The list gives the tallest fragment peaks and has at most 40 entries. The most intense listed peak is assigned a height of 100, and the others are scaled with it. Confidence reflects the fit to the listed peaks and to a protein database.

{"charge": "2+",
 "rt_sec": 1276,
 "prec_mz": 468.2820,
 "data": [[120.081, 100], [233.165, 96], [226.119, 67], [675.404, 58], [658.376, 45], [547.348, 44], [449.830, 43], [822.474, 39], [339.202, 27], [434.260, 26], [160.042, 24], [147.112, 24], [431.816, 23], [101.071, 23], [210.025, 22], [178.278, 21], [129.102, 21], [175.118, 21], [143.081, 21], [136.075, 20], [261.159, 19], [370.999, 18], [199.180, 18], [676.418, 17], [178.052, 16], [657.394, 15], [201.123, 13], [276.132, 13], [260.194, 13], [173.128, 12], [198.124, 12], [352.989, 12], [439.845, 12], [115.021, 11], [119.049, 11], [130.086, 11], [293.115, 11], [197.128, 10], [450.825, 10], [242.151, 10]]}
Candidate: LFQLSSLK
Assignment confidence: 0.99
Mods: none; Precursor mass error: +0.7 ppm; Backbone bonds with an ion: 6 of 7; From protein: Fibrous sheath-interacting protein 2 (FSIP2, Q5CZC0)
Matched peaks: 147.112: y1; 260.194: y2; 434.260: y4; 547.348: y5; 675.404: y6; 822.474: y7; 261.159: b2; 129.102: y1-H2O; 130.086: y1-NH3; 657.394: y6-H2O; 658.376: y6-NH3; 233.165: a2; 173.128: int(LS-CO); 201.123: int(LS); 242.151: int(QL); 276.132: int(FQ); 101.071: Q immonium; 120.081: F immonium

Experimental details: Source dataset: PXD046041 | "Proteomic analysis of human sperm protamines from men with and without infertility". The sample was taken from Homo sapiens. Conditions of this sample: material: sperm; extract: acid-extracted protamines, gel bands of protamine 1 and 2. Digested with trypsin. The experiment used Orbitrap Fusion Lumos as its mass spectrometer.